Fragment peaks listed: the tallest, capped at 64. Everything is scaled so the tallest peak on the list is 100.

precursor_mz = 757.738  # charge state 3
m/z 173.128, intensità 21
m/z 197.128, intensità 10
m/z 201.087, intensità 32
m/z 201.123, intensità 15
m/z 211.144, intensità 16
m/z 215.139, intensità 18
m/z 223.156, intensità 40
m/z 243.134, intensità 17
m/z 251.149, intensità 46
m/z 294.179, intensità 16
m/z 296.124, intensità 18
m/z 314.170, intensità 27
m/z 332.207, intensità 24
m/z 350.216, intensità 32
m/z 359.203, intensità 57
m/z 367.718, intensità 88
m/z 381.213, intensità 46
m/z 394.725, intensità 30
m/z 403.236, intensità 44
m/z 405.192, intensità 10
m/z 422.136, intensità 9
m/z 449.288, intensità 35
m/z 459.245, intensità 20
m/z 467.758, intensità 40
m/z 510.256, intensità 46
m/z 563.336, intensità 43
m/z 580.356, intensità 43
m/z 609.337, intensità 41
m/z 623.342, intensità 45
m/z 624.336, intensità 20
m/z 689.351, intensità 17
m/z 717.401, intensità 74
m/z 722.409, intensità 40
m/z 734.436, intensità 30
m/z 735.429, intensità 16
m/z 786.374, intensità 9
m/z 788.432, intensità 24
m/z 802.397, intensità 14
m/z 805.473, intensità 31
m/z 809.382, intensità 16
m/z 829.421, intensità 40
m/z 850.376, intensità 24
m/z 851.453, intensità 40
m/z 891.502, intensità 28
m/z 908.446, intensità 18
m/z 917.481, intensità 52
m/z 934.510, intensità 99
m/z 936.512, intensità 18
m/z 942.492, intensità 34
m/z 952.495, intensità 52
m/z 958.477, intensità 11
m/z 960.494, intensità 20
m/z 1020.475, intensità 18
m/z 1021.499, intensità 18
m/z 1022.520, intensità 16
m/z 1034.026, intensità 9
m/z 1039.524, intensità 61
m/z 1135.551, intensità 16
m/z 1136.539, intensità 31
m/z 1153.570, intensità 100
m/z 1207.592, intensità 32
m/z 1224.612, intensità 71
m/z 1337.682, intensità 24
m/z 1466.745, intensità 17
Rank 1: HIVVNK(+43.01)AELANSTEVLESFK
ID confidence: 99%
Molecular formula: C100H163N27O33 | Theoretical neutral mass: 2270.1907 Da | Explained intensity: 75% | Backbone bonds with an ion: 17 of 19 | Observed mass: 2270.192 Da | Order not shown by the fragments: H1-I2, F19-K20
Marked peaks:
- y2, 294.179
- y3, 381.213
- y4, 510.256
- y5, 623.342
- y6, 722.409
- y7, 851.453
- y8, 952.495
- y9, 1039.524
- y10, 1153.570
- y11, 1224.612
- y12, 1337.682
- y13, 1466.745
- b2, 251.149
- b3, 350.216
- b4, 449.288
- b5, 563.336
- b6, 734.436
- b6 2+, 367.718
- b7, 805.473
- b7 2+, 403.236
- b8, 934.510
- b8 2+, 467.758
- y9-NH3, 1022.520
- y10-H2O, 1135.551
- y10-NH3, 1136.539
- y11-NH3, 1207.592
- b3-H2O, 332.207
- b6-NH3, 717.401
- b6-NH3 2+, 359.203
- b7-NH3, 788.432
- b7-NH3 2+, 394.725
- b8-NH3, 917.481
- b8-NH3 2+, 459.245
- a2, 223.156
- internal-AE, 201.087
- internal-EL-CO, 215.139
- internal-EL, 243.134
- internal-AEL, 314.170

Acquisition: The sample derives from Homo sapiens. Digestion: trypsin. Precursor fragmentation: HCD.